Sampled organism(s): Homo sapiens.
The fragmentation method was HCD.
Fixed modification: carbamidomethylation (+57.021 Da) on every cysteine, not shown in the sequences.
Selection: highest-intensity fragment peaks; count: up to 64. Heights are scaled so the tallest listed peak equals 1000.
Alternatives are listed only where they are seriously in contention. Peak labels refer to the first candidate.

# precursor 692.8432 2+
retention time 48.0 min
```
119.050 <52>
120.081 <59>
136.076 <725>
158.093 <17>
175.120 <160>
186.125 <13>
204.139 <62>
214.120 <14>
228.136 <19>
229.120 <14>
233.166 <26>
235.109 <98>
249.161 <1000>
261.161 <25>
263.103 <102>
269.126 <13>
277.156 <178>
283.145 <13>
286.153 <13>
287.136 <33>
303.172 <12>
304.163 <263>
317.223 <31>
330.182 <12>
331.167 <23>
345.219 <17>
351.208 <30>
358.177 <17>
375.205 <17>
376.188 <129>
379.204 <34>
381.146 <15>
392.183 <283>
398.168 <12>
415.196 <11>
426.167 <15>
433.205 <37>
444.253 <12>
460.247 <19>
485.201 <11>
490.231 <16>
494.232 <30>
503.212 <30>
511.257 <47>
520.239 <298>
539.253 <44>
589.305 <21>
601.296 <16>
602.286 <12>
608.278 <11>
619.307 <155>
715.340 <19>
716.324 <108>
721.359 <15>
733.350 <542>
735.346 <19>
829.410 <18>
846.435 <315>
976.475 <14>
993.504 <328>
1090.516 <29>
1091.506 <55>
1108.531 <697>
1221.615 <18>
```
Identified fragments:
| m/z | ion |
|---|---|
| 175.120 | y1+ +R |
| 304.163 | y2+ +E |
| 433.205 | y3+ +E |
| 520.239 | y4+ +S |
| 619.307 | y5+ +V |
| 733.350 | y6+ +N |
| 846.435 | y7+ +L |
| 993.504 | y8+ +F |
| 1108.531 | y9+ +D |
| 1221.615 | y10+ +I |
| 277.156 | b2+ +YI |
| 392.183 | b3+ +D |
| 539.253 | b4+ +F |
| 158.093 | y1-NH3+ |
| 286.153 | y2-H2O+ |
| 287.136 | y2-NH3+ |
| 415.196 | y3-H2O+ |
| 503.212 | y4-NH3+ |
| 601.296 | y5-H2O+ |
| 602.286 | y5-NH3+ |
| 715.340 | y6-H2O+ |
| 716.324 | y6-NH3+ |
| 358.177 | y6-H2O++ |
| 829.410 | y7-NH3+ |
| 976.475 | y8-NH3+ |
| 1090.516 | y9-H2O+ |
| 1091.506 | y9-NH3+ |
| 249.161 | a2+ |
| 511.257 | a4+ |
| 186.125 | internal NV-CO |
| 214.120 | internal NV |
| 228.136 | internal LN |
| 229.120 | internal ID |
| 233.166 | internal FL-CO |
| 235.109 | internal DF-CO |
| 261.161 | internal FL |
| 263.103 | internal DF |
| 375.205 | internal FLN |
| 376.188 | internal IDF |
| 490.231 | internal DFLN |
| 120.081 | F immonium |
| 136.076 | Y immonium |
Match: YIDFLNVSEER - 99%
Chemical formula: C62H93N15O21
Calculated monoisotopic mass: 1383.6670 Da
Error: +3.5 ppm
Cleavages seen: 10 of 10
Protein: Histone-lysine N-methyltransferase SMYD1 (SMYD1, Q8NB12)
Location: 252-262
Protein's organism: Homo sapiens
Neutral mass: 1383.672 Da